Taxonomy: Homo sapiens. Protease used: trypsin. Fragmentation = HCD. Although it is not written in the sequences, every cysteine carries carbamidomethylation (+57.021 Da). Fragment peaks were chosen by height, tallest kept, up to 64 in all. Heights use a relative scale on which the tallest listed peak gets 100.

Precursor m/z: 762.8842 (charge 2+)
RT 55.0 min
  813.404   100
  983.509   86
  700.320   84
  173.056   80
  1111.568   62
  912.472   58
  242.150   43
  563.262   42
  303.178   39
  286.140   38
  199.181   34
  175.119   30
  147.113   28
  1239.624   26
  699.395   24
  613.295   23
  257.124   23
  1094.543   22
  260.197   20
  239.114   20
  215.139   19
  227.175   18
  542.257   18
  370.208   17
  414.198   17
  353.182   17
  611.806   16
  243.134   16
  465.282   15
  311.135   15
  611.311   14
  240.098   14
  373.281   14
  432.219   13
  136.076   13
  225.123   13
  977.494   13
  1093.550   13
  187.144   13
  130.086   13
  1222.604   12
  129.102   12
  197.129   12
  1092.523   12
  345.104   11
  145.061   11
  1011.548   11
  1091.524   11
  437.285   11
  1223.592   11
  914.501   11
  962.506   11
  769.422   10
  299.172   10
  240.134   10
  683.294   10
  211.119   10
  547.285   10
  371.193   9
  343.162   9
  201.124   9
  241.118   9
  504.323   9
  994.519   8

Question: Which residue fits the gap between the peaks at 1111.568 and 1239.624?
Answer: The difference is 128.056, which corresponds to glutamine (Q), residue mass 128.059.

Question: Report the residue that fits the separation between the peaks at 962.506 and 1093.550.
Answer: The separation is 131.044, consistent with methionine (M) at residue mass 131.040.

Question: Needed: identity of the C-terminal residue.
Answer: R = arginine.

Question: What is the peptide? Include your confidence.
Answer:
- [+43.0058]-ELQQAVLHMEQR (99%)

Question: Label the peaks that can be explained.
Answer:
- y1 +R, 175.119
- y2 +Q, 303.178
- y3 +E, 432.219
- y4 +M, 563.262
- y5 +H, 700.320
- y6 +L, 813.404
- y7 +V, 912.472
- y8 +A, 983.509
- y9 +Q, 1111.568
- y10 +Q, 1239.624
- b1 +[+43.0058]-E, 173.056
- b2 +L, 286.140
- b3 +Q, 414.198
- b4 +Q, 542.257
- b5 +A, 613.295
- b8 +VLH, 962.506
- b9 +M, 1093.550
- y5-NH3, 683.294
- y9-NH3, 1094.543
- y10-H2O²⁺, 611.311
- a1, 145.061
- int LQ, 242.150
- int QQ, 257.124
- int QAV, 299.172
- int LQQ, 370.208

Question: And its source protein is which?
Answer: Nucleobindin-1 (NUCB1, Q02818), residues 388 to 399.

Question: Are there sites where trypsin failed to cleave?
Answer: Missed sites: 0.

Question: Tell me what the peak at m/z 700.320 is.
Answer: Peak m/z 700.320 -> y5: the last 5 residues (HMEQR), charge 1+.

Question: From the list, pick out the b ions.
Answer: b1, b2, b3, b4, b5, b8 and b9.